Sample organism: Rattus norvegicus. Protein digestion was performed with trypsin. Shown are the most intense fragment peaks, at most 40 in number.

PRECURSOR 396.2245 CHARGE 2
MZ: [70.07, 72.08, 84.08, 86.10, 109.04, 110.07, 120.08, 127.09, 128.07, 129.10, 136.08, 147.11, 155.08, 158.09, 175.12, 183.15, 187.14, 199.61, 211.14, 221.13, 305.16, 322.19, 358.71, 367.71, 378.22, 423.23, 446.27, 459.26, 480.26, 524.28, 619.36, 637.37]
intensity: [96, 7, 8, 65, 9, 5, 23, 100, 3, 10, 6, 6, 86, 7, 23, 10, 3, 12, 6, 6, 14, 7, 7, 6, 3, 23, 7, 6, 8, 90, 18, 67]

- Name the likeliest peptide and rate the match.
  GPLTTFR
P(correct): 0.99

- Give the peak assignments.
  70.07: imm P | 86.10: imm L/I | 120.08: imm F | 127.09: a2 | 155.08: b2 | 158.09: y1-NH3 | 175.12: y1 | 183.15: internal PL-CO | 211.14: internal PL | 305.16: y2-NH3 | 322.19: y2 | 358.71: y6-H2O^2+ | 367.71: y6^2+ | 423.23: y3 | 524.28: y4 | 619.36: y5-H2O | 637.37: y5

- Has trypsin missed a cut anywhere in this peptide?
  It has none.

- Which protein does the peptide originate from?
  Beta-glucuronidase (Gusb, P06760), residues 160 to 166.

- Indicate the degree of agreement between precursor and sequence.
  The error is +0.9 ppm, given a calculated m/z of 396.2241.